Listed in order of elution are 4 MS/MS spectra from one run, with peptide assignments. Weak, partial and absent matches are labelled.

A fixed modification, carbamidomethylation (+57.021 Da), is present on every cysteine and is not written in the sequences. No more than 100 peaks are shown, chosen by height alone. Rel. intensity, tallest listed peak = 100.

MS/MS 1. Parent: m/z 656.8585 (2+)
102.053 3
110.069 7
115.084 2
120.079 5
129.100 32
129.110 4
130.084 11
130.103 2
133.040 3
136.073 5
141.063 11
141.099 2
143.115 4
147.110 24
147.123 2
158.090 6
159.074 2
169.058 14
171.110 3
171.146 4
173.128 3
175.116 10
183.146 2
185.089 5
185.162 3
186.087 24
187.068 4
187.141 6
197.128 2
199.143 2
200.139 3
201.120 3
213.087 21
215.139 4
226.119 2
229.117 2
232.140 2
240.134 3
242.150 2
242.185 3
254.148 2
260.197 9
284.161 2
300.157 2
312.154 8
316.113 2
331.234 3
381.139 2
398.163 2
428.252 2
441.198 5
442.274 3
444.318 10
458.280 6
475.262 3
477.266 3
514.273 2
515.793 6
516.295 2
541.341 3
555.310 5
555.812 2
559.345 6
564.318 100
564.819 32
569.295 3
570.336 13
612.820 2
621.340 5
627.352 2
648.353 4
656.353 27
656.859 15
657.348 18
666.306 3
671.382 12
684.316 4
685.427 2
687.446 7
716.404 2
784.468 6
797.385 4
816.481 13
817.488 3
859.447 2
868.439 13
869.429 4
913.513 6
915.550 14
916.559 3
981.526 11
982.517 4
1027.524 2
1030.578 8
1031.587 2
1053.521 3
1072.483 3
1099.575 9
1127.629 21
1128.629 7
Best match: ANPDVEKDLAIK (low, 50%) / ANPDVEKDLALK (low, 50%)
The I/L forms fit the peaks equally well.
Peak assignments (top candidate):
- 564.318: y10(2+)
- 564.819: y10(2+)+i
- 186.087: b2
- 1127.629: y10
- 213.087: int(PD)
- 656.859: precursor(2+)
- 915.550: y8
- 816.481: y7
- 130.084: y1-17
- 444.318: y4
- 260.197: y2
- 1030.578: y9
- 312.154: int(PDV)
- 687.446: y6
- 1128.629: y10+i
- 515.793: y9(2+)
- 559.345: y5
- 158.090: a2
- 458.280: y8(2+)
- 441.198: int(PDVE)
- 621.340: y11(2+)
- 555.310: y10-18(2+)
- 684.316: int(PDVEKD)
- 916.559: y8+i
- 331.234: y3
- 817.488: y7+i
- 242.185: y2-18
- 569.295: int(PDVEK)
- 1053.521: b10
- 229.117: int(VE)
- 1031.587: y9+i
- 428.252: int(KDLA)
- 398.163: b4
- 555.812: y10-18(2+)+i
- 516.295: y9(2+)+i
- 300.157: int(DLA)
- 381.139: b4-17

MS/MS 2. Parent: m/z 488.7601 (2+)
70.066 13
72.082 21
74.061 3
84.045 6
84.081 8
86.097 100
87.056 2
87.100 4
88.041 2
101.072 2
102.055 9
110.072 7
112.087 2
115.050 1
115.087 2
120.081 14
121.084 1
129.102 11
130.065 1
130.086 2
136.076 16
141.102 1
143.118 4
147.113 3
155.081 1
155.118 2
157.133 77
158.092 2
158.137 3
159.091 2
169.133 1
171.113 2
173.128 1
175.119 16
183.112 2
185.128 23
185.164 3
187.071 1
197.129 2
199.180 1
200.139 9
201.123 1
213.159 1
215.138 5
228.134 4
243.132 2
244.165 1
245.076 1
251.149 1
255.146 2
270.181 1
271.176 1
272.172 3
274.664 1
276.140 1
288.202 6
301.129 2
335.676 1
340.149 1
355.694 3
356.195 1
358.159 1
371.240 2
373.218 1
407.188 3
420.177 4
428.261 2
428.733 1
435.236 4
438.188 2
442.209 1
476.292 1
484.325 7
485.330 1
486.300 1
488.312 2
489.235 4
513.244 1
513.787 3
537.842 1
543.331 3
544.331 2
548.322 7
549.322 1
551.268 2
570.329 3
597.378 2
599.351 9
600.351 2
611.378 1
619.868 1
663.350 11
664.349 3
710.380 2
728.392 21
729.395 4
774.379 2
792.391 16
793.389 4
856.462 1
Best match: ALEDLM[+15.9949]IR (low, 50%) / ALEDLM[+15.9949]LR (low, 50%)
The I/L forms fit the peaks equally well.
Peak assignments (top candidate):
- 86.097: imm(L/I)
- 157.133: a2
- 185.128: b2
- 728.392: y6-64
- 175.119: y1
- 792.391: y6
- 663.350: y5
- 599.351: y5-64
- 102.055: imm(E)
- 548.322: y4
- 484.325: y4-64
- 288.202: y2
- 84.045: imm(E-18)
- 215.138: int(LE-28)
- 729.395: y6-64+i
- 435.236: y3
- 793.389: y6+i
- 87.100: imm(L/I)+i
- 489.235: int(DLM[+15.9949]I)
- 158.137: a2+i
- 664.349: y5+i
- 88.041: imm(D)
- 371.240: y3-64
- 774.379: y6-18
- 158.092: y1-17
- 243.132: int(LE)
- 600.351: y5-64+i
- 112.087: imm(R-17)
- 271.176: y2-17
- 245.076: int(ED)
- 340.149: int(LED-18)
- 358.159: int(LED)
- 549.322: y4+i
- 274.664: y4(2+)
- 485.330: y4-64+i

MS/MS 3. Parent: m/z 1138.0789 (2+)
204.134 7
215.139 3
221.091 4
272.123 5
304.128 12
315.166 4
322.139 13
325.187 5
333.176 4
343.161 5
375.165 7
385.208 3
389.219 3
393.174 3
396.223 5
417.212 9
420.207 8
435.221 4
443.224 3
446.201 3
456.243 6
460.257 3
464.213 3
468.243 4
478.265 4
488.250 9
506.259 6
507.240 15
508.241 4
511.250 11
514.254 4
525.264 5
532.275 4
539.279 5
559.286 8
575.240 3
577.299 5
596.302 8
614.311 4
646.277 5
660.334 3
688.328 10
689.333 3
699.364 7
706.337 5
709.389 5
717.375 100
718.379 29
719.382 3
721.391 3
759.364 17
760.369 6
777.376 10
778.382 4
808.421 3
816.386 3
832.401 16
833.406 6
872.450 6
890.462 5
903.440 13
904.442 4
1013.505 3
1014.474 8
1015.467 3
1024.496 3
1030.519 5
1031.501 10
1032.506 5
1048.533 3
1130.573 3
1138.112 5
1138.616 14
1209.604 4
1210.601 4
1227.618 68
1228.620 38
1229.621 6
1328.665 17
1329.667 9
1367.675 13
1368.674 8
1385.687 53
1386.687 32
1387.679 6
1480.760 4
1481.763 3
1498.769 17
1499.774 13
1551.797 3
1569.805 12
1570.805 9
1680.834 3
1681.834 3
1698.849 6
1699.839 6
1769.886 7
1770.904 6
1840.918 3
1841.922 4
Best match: GYTIAAEALGTPVQADPLSSEGK (high, 99%)
Mods: none
Matched intensity: 87%
Peak assignments:
- 717.375: y7
- 1227.618: y12
- 1385.687: y14
- 1228.620: y12+i
- 1386.687: y14+i
- 718.379: y7+i
- 1498.769: y15
- 759.364: b8-18
- 1328.665: y13
- 832.401: y8
- 507.240: y5
- 322.139: b3
- 1499.774: y15+i
- 1367.675: y14-18
- 903.440: y9
- 304.128: b3-18
- 1569.805: y16
- 511.250: int(PVQAD)
- 1031.501: y10
- 777.376: b8
- 688.328: b7-18
- 1570.805: y16+i
- 488.250: b5-18
- 1329.667: y13+i
- 417.212: b4-18
- 420.207: y4
- 559.286: b6-18
- 1368.674: y14-18+i
- 1014.474: y10-17
- 204.134: y2
- 1769.886: y18
- 699.364: y7-18
- 833.406: y8+i
- 872.450: b9-18
- 1770.904: y18+i
- 1387.679: y14+2i
- 1229.621: y12+2i
- 760.369: b8-18+i
- 506.259: b5
- 1698.849: y17
- 1699.839: y17+i
- 706.337: b7
- 343.161: int(AAEA)
- 272.123: int(AAE)
- 396.223: int(PVQA)
- 1032.506: y10+i
- 890.462: b9
- 325.187: int(PVQ)
- 1030.519: b11-18
- 577.299: b6
- 1480.760: y15-18
- 333.176: y3
- 904.442: y9+i
- 1209.604: y12-18
- 478.265: a5
- 614.311: y12(2+)
- 221.091: b2
- 778.382: b8+i
- 315.166: y3-18
- 435.221: b4
- 1841.922: y19+i
- 508.241: y5+i
- 1210.601: y12-18+i
- 689.333: b7-18+i
- 1680.834: y17-18
- 385.208: int(IAAE)
- 1130.573: y11
- 1840.918: y19
- 1481.763: y15-18+i
- 1048.533: b11
- 719.382: y7+2i
- 1681.834: y17-18+i
- 1551.797: y16-18
- 215.139: int(TI)

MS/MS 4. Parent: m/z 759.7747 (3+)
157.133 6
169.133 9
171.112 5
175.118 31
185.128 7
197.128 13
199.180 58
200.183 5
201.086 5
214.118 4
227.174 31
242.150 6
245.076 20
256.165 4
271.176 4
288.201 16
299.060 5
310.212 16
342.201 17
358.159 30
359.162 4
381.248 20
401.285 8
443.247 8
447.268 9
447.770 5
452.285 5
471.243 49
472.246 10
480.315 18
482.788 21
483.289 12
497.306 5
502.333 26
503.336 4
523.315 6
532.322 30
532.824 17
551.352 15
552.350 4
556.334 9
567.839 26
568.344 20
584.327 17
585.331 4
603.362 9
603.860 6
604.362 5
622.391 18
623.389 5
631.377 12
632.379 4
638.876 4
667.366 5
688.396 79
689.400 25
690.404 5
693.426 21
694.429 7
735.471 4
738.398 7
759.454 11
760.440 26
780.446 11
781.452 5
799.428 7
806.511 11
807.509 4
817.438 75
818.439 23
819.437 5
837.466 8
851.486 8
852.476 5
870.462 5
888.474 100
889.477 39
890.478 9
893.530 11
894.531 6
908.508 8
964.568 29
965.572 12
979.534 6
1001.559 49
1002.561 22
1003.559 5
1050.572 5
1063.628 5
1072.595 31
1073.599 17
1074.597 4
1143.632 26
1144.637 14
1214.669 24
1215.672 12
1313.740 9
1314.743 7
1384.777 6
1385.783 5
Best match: LIDEIPVLAVAAALAEGETLIR (high, 99%)
Mods: none
Matched intensity: 77%
Peak assignments:
- 888.474: y8
- 688.396: y6
- 817.438: y7
- 199.180: a2
- 1001.559: y9
- 471.243: b4
- 889.477: y8+i
- 175.118: y1
- 227.174: b2
- 1072.595: y10
- 358.159: int(IDE)
- 964.568: b9
- 1143.632: y11
- 502.333: y4
- 689.400: y6+i
- 1214.669: y12
- 818.439: y7+i
- 1002.561: y9+i
- 381.248: int(PVLA)
- 245.076: int(DE)
- 480.315: int(PVLAV)
- 1073.599: y10+i
- 584.327: b5
- 342.201: b3
- 288.201: y2
- 310.212: int(IPV)
- 551.352: int(PVLAVA)
- 1144.637: y11+i
- 197.128: int(PV)
- 965.572: b9+i
- 631.377: y5
- 1215.672: y12+i
- 780.446: b7
- 893.530: b8
- 472.246: b4+i
- 556.334: a5
- 1313.740: y13
- 890.478: y8+2i
- 169.133: int(PV-28)
- 401.285: y3
- 443.247: a4
- 799.428: y7-18
- 1314.743: y13+i
- 185.128: int(LA)
- 242.150: int(AVA)
- 894.531: b8+i
- 1384.777: y14
- 157.133: int(LA-28)
- 819.437: y7+2i
- 200.183: a2+i
- 690.404: y6+2i
- 781.452: b7+i
- 1385.783: y14+i
- 1003.559: y9+2i
- 201.086: int(AE)
- 1063.628: b10
- 171.112: int(AV)
- 870.462: y8-18
- 632.379: y5+i
- 256.165: int(AAL)
- 271.176: y2-17
- 503.336: y4+i
- 1074.597: y10+2i
- 214.118: int(AAA)
- 552.350: int(PVLAVA)+i
- 585.331: b5+i
- 359.162: int(IDE)+i

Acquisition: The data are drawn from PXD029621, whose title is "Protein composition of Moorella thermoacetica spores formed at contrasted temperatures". Sample species: Moorella thermoacetica ATCC 39073. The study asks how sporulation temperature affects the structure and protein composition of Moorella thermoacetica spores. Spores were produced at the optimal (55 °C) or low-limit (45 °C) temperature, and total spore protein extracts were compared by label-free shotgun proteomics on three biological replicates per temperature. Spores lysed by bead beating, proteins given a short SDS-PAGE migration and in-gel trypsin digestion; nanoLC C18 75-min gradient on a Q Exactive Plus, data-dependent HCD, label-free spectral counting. Sample details: strain: ATCC 39073; material: spores; treatment: sporulation at 55 °C; medium: meat liver agar; extract: total spore protein extract. Proteins were proteolysed with trypsin. MS instrument: Exactive Plus | fragmentation: HCD.